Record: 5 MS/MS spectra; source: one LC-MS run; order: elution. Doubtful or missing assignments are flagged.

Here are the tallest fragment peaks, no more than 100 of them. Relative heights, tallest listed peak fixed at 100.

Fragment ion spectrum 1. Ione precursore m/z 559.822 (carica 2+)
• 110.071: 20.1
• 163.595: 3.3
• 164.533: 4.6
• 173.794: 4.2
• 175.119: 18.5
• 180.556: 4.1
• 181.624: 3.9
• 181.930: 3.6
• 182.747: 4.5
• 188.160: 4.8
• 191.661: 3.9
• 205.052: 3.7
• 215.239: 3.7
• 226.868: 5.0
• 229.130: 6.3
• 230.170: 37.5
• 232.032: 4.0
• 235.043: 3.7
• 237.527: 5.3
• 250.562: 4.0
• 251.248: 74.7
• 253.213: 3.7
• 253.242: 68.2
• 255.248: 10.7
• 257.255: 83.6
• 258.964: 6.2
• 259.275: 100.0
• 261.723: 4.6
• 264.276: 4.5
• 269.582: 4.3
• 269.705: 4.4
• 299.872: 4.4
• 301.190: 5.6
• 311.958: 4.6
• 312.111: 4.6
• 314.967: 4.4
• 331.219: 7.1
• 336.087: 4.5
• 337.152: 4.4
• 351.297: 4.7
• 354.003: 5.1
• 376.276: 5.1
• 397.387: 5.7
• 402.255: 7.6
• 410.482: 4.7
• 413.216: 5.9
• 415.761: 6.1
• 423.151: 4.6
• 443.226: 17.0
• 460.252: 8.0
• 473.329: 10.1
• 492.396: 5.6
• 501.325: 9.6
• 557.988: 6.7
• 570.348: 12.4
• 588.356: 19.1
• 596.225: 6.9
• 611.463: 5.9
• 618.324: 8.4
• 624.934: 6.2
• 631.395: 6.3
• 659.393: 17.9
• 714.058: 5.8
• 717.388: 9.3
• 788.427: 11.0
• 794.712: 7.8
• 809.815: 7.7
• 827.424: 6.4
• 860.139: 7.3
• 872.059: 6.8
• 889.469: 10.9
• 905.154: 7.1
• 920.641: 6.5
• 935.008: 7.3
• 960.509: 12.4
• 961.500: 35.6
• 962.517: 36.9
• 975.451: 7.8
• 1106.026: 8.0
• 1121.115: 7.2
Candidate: [TMT6plex]-TAVSAPSTR (good)
Species: Mytilus galloprovincialis
Observed mass: 1117.629 Da
Peak annotations:
230.170 cleaved tag
588.356 b4
175.119 y1
659.393 b5
443.226 y4-NH3
570.348 b4-H2O
788.427 y8
473.329 a3
501.325 b3
717.388 y7
618.324 y6
460.252 y4
402.255 b2
331.219 b1
631.395 a5

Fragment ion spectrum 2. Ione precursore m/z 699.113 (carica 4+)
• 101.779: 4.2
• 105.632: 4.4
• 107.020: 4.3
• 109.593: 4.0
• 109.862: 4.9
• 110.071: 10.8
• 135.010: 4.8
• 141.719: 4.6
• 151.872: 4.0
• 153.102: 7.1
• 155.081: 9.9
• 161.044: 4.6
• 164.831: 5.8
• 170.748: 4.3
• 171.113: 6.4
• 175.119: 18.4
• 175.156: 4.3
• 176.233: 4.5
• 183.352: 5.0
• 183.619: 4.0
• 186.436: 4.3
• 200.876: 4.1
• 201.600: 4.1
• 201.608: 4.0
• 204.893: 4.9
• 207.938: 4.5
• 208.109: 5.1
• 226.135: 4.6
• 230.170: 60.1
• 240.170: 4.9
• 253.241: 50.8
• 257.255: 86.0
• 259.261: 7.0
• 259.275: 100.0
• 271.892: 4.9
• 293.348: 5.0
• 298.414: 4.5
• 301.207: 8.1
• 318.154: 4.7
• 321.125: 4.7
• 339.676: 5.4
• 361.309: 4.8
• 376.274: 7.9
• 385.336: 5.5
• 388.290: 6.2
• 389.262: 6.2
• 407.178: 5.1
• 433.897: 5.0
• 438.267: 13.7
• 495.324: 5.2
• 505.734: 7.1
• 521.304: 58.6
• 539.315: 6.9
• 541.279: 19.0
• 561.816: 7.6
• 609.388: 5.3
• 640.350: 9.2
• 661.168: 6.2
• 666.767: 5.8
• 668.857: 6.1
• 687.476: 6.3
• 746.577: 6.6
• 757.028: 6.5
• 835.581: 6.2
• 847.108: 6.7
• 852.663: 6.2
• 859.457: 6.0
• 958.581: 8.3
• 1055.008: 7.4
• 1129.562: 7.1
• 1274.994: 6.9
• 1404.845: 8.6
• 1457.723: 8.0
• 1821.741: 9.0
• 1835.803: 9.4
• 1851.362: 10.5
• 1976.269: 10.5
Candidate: unidentified
Observed mass: 2792.423 Da

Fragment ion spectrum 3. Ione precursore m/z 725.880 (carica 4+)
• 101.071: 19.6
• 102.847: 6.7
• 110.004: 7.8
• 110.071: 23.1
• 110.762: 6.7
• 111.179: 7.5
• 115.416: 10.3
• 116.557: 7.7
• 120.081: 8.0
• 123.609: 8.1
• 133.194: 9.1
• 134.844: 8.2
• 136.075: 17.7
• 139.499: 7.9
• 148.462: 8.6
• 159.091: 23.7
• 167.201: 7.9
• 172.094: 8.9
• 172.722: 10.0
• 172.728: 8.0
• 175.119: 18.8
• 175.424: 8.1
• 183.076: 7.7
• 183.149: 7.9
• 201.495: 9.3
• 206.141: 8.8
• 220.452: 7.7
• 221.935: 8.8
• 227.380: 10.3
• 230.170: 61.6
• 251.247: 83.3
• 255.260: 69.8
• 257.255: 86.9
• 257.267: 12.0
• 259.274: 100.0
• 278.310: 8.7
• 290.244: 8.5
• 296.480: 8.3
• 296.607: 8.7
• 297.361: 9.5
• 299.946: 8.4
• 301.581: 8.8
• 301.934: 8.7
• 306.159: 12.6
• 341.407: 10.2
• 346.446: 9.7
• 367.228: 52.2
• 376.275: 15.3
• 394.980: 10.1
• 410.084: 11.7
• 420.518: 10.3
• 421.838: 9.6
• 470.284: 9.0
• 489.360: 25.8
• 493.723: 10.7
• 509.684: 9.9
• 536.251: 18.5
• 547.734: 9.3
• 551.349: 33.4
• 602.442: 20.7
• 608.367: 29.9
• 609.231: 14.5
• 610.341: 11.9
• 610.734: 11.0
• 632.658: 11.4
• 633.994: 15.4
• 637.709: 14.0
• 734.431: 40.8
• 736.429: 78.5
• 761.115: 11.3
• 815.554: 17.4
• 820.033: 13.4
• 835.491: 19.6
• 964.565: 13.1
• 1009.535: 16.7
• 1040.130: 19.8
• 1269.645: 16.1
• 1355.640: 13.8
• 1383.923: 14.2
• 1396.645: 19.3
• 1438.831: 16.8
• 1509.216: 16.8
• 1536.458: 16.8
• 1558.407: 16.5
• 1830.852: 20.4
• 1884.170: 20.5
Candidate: [TMT6plex]-HIAGQVAQEWSDLEVK[TMT6plex]DTEMR (good)
Species: Mytilus galloprovincialis
Observed mass: 2899.491 Da
Peak annotations:
736.429 b5
230.170 cleaved tag
367.228 b1
551.349 b3
608.367 b4
159.091 immonium W
110.071 immonium H
101.071 immonium Q
835.491 b6
175.119 y1
536.251 y4
306.159 y2

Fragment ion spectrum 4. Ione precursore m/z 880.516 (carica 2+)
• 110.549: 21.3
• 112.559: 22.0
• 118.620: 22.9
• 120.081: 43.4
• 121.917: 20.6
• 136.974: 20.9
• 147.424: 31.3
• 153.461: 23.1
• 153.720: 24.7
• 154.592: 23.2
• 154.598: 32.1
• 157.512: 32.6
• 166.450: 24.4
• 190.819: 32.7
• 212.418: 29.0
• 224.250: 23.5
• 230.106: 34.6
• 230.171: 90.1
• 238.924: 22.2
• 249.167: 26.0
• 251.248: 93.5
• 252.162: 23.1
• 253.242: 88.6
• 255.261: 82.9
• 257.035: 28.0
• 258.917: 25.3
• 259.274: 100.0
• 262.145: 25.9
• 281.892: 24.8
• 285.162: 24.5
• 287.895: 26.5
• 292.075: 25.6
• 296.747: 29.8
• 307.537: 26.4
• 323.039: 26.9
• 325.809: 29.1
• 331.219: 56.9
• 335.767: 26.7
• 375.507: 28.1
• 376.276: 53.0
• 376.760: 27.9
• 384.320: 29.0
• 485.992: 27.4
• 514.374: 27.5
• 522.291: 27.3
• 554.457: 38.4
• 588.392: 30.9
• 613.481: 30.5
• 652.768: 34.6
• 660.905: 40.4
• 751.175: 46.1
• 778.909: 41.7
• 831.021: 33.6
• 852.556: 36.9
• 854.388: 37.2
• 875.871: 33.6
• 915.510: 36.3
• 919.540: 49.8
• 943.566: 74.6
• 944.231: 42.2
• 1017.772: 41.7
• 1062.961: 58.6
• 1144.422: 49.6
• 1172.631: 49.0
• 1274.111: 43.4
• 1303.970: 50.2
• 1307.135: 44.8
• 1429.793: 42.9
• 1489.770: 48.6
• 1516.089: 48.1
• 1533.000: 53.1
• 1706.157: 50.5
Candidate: not identified
Observed mass: 1759.017 Da

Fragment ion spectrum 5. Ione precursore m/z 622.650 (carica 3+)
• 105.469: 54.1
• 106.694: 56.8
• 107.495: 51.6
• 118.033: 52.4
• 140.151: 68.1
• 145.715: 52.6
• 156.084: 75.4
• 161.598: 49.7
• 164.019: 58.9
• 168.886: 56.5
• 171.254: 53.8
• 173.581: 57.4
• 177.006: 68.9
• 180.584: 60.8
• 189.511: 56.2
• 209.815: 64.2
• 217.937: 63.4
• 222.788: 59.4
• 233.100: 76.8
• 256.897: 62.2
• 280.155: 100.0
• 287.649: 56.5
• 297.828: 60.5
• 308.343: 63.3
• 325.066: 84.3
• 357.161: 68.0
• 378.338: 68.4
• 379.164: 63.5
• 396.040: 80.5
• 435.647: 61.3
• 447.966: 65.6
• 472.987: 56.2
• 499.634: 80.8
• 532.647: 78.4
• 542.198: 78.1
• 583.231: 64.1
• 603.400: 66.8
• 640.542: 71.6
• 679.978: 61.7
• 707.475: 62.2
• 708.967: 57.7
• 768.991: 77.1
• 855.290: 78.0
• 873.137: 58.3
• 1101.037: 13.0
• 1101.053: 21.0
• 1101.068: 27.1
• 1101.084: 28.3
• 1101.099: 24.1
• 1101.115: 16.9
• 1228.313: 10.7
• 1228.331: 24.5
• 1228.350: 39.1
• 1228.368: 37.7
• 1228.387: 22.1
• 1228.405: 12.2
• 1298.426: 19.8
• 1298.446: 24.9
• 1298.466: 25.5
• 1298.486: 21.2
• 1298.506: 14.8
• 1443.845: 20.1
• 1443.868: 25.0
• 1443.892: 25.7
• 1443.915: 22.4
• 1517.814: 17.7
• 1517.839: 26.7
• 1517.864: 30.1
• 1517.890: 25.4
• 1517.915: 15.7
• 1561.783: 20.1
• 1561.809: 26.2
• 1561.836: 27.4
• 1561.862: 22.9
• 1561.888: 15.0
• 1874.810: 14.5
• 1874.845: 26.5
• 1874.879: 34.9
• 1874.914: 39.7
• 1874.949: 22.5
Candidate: none found
Observed mass: 1864.928 Da

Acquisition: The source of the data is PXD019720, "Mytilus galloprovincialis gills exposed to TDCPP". Sample organism: Mytilus galloprovincialis. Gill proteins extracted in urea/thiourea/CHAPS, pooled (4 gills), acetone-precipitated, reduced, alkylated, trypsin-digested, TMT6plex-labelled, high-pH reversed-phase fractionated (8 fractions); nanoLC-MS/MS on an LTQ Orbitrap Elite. The sample: run type: fraction series; material: gills; mixed conditions: control, solvent control (acetone) and TDCPP 10 µg/L at 7 and 28 days; extract: high pH reversed-phase peptide fraction; fraction: fraction 4. Digested with trypsin. Instrument used: LTQ Orbitrap Elite.